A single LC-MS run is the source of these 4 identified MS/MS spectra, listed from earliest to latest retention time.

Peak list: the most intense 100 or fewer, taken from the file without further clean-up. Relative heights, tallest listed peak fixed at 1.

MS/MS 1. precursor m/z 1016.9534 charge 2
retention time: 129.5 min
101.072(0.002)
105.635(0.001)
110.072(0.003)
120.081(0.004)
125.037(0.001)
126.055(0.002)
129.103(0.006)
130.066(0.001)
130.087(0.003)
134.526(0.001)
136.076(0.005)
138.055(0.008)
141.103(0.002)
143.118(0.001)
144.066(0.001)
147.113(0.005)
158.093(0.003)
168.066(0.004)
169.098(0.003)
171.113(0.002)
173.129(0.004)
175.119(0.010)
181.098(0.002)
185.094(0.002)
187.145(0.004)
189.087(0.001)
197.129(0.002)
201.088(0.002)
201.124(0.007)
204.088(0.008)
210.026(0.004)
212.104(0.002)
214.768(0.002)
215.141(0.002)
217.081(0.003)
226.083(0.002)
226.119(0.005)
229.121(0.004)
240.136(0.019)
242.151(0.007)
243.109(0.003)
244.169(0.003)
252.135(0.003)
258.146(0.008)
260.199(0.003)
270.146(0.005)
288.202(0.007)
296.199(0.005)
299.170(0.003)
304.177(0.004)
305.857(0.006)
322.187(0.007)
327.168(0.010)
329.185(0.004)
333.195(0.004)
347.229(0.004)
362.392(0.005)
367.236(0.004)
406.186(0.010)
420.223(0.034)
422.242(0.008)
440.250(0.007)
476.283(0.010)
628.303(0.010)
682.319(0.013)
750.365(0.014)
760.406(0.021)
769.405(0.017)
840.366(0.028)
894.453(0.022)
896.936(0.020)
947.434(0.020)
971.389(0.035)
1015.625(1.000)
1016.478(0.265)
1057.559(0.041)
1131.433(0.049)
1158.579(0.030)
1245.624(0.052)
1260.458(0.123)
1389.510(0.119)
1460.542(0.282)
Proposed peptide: LSGLSLAEEC(cam)C(cam)EFDSASR as its M+2 isotope
Match probability: 0.99
Calculated mass: 2029.8721 Da; Bonds covered: 11 of 17; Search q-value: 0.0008; From protein: Uncharacterized protein (BN1205_067730, B9Q832); Neutral mass: 2031.892 Da (M+2 peak); Order not shown by the fragments: L1-S2, L4-L6, C11-E12, F13-D14, A16-S17
Annotation:
175.119,y1+
333.195,y3+
420.223,y4+
682.319,y6+
971.389,y8+
1131.433,y9+
1260.458,y10+
1389.510,y11+
1460.542,y12+
201.124,b2+
258.146,b3+
158.093,y1-NH3+
240.136,b3-H2O+
440.250,b5-H2O+
173.129,a2+
143.118,int. GL-CO
171.113,int. GL
201.088,int. AE
120.081,immonium F

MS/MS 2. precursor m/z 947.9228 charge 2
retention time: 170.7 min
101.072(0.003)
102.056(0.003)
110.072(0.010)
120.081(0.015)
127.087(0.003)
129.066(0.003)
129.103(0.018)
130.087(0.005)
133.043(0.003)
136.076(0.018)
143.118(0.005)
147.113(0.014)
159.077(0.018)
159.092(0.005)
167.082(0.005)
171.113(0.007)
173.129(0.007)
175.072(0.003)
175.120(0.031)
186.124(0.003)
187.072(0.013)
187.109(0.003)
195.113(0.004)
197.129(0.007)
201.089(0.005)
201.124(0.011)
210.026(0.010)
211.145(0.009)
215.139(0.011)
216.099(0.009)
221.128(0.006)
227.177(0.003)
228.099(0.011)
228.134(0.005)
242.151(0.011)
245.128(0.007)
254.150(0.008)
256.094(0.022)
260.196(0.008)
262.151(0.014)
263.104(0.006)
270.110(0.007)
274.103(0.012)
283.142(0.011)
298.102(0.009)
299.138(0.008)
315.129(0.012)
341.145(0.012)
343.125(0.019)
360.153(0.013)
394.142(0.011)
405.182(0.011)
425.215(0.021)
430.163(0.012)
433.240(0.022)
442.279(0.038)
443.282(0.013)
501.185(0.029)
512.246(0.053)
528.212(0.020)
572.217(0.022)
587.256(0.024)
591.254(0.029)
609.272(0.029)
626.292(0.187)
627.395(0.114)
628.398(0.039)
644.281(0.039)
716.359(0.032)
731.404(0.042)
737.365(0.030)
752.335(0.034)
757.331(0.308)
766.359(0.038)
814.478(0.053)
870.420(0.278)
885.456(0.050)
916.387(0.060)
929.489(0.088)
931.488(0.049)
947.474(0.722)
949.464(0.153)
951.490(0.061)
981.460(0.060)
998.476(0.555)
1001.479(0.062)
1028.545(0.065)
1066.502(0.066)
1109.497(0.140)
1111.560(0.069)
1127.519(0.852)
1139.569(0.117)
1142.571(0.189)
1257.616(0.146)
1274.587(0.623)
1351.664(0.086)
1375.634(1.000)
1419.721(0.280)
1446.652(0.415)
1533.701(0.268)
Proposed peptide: DASSSATFEQLMNSYSR as its M+1 isotope
Match probability: 0.99
Calculated mass: 1892.8211 Da; Bonds covered: 15 of 16; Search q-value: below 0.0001; From protein: GPI-anchor transamidase, putative (BN1205_056145, V4Z8A7); Neutral mass: 1893.831 Da (M+1 peak); Order not shown by the fragments: D1-A2
Annotation:
175.120,y1+
262.151,y2+
425.215,y3+
512.246,y4+
626.292,y5+
757.331,y6+
870.420,y7+
998.476,y8+
1127.519,y9+
1274.587,y10+
1375.634,y11+
1446.652,y12+
1533.701,y13+
187.072,b2+
274.103,b3+
245.128,y2-NH3+
609.272,y5-NH3+
981.460,y8-NH3+
1109.497,y9-H2O+
256.094,b3-H2O+
343.125,b4-H2O+
430.163,b5-H2O+
159.077,a2+
175.072,int. SS
242.151,int. QL
101.072,immonium Q
102.056,immonium E
120.081,immonium F
136.076,immonium Y

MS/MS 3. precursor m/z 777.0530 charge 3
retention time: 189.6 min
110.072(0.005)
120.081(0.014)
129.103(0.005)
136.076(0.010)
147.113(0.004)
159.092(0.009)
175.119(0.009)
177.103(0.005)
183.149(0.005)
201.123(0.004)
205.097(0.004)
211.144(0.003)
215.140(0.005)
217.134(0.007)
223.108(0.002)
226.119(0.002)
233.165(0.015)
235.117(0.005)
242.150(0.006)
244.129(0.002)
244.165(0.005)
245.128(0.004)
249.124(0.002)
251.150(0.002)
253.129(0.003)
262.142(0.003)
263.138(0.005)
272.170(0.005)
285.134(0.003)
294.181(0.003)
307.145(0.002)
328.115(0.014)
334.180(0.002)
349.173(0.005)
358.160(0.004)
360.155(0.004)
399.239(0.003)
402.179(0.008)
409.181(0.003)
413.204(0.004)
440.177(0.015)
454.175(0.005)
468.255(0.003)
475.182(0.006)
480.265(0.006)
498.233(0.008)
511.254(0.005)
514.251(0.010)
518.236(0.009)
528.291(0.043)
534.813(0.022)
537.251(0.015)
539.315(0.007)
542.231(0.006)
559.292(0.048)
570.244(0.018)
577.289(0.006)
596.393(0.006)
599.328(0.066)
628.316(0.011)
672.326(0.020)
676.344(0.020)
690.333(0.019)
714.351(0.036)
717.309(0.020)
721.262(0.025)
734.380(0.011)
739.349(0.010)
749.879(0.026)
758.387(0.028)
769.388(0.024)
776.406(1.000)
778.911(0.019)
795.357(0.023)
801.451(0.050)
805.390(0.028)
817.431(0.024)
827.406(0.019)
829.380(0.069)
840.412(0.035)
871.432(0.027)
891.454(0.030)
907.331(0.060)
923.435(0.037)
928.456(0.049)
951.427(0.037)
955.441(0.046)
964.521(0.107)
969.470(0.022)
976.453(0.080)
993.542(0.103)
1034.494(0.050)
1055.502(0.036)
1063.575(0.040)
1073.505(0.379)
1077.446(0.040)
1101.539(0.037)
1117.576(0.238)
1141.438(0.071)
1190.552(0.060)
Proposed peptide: FIPDDLEFPHPPTSVSSLSDK as its M+1 isotope
Match probability: 0.85
Alternative assignments: something unlisted, 0.15
Calculated mass: 2327.1321 Da; Bonds covered: 8 of 20; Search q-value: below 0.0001; From protein: NUC153 domain-containing protein (BN1205_018380, V4ZM93); Neutral mass: 2328.137 Da (M+1 peak); Order not shown by the fragments: F1-I2, P3-D4, D5-E7, P9-H10, P11-L18
Annotation:
147.113,y1+
262.142,y2+
349.173,y3+
1117.576,y11+
559.292,y11++
676.344,y13++
749.879,y14++
928.456,y17++
1034.494,y19++
129.103,y1-H2O+
244.129,y2-H2O+
805.390,y8-NH3+
233.165,a2+
110.072,immonium H
120.081,immonium F

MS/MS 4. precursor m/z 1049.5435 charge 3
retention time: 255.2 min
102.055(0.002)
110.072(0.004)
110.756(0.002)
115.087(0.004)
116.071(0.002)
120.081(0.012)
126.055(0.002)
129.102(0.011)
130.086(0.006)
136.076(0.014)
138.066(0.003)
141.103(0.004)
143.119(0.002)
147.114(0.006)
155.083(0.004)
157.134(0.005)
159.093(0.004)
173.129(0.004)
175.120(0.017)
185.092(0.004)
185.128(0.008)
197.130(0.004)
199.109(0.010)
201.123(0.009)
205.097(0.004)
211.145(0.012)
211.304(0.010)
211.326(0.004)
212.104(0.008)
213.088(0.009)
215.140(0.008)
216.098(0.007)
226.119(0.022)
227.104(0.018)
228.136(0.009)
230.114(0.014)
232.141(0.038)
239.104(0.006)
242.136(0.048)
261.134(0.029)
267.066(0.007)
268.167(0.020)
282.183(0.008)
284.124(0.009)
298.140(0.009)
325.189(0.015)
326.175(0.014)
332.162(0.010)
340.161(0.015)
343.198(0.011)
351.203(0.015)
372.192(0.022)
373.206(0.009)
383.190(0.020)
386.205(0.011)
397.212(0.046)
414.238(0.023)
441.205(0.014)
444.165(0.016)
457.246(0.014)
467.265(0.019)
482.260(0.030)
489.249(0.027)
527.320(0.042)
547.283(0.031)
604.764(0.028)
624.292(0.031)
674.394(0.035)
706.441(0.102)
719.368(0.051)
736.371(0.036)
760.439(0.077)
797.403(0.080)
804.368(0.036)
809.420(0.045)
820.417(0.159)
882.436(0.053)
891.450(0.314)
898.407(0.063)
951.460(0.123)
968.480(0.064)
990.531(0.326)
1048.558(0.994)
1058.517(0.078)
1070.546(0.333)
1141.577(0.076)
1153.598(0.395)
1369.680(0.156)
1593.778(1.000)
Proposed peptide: AITQLFPEVGVPAVEPQNTYVATTASLDGR as its M+2 isotope
Match probability: 0.85
Alternative assignments: something unlisted, 0.15
Calculated mass: 3143.6139 Da; Bonds covered: 13 of 29; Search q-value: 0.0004; Neutral mass: 3145.609 Da (M+2 peak); Order not shown by the fragments: A1-I2, T3-Q4, P7-E15, P16-T19, T24-A25, S26-D28
Annotation:
175.120,y1+
232.141,y2+
547.283,y5+
719.368,y7+
820.417,y8+
891.450,y9+
990.531,y10+
1153.598,y11+
1593.778,y15+
797.403,y15++
185.128,b2+
414.238,b4+
527.320,b5+
674.394,b6+
268.167,b3-H2O+
397.212,b4-NH3+
157.134,a2+
173.129,int. SL-CO
197.130,int. VP
199.109,int. PE-CO
201.123,int. SL
212.104,int. TQ-H2O
215.140,int. IT
216.098,int. NT
226.119,int. PQ
227.104,int. PE
230.114,int. TQ
325.189,int. GVPA
340.161,int. PQN
343.198,int. ITQ
482.260,int. PEVGV
102.055,immonium E
120.081,immonium F
136.076,immonium Y

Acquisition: Species listed for the study: Homo sapiens and Toxoplasma gondii RH. Conditions of this sample: strain: RH AP2XII-1 mAID / AP2XI-2 mAID; material: infected human foreskin fibroblast cells; genotype: AP2XII-1 and AP2XI-2 conditional double knockdown (auxin-inducible degron); treatment: indole-3-acetic acid (AP2 depletion); time: 48 h; medium: DMEM with 10% fetal bovine serum. The peptides result from digestion with trypsin. The mass spectrometer was Q Exactive HF.